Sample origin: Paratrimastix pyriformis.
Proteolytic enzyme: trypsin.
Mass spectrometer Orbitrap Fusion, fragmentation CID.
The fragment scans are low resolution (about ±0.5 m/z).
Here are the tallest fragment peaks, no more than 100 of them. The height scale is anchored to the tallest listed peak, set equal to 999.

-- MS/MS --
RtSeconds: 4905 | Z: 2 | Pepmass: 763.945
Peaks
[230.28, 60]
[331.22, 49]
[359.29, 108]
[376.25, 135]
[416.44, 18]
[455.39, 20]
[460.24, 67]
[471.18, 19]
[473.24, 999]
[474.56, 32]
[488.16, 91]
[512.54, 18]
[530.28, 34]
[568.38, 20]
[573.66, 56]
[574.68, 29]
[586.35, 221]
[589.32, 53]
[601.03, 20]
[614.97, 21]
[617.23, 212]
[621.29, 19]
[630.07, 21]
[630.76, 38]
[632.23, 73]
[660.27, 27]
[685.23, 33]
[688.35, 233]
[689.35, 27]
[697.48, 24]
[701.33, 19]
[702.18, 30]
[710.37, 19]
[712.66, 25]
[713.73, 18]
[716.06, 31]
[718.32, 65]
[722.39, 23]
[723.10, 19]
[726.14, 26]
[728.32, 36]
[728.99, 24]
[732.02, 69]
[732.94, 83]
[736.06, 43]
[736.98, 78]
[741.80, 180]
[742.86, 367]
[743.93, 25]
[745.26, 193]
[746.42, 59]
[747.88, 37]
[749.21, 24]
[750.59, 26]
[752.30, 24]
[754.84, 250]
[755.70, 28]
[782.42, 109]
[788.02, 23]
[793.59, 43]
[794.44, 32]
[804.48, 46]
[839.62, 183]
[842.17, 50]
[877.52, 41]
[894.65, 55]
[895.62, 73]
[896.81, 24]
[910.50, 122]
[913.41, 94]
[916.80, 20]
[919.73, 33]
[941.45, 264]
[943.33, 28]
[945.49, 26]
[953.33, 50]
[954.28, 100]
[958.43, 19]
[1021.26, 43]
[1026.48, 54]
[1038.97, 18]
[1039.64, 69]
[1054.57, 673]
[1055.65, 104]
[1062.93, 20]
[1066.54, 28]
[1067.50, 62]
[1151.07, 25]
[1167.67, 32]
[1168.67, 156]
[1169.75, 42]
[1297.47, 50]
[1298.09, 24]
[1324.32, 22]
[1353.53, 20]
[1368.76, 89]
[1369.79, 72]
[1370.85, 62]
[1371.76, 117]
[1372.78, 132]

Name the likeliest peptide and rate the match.
1. (tmt)-EEEAGPVLPK(tmt): very high

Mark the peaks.
m/z 331.22: a1
m/z 359.29: b1 or y1-NH3
m/z 376.25: y1
m/z 460.24: a2
m/z 473.24: y2
m/z 488.16: b2
m/z 568.38: y3-H2O
m/z 586.35: y3
m/z 589.32: a3
m/z 617.23: b3
m/z 660.27: a4
m/z 688.35: b4
m/z 689.35: b4 iso1
m/z 745.26: b5
m/z 746.42: b5 iso1
m/z 754.84: precursor-H2O^2
m/z 782.42: y5
m/z 839.62: y6
m/z 910.50: y7
m/z 913.41: a7
m/z 941.45: b7
m/z 1039.64: y8
m/z 1054.57: b8
m/z 1055.65: b8 iso1
m/z 1168.67: y9
m/z 1169.75: y9 iso1

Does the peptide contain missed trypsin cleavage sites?
It has none.

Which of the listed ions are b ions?
b2, b3, b4, b5, b7 and b8.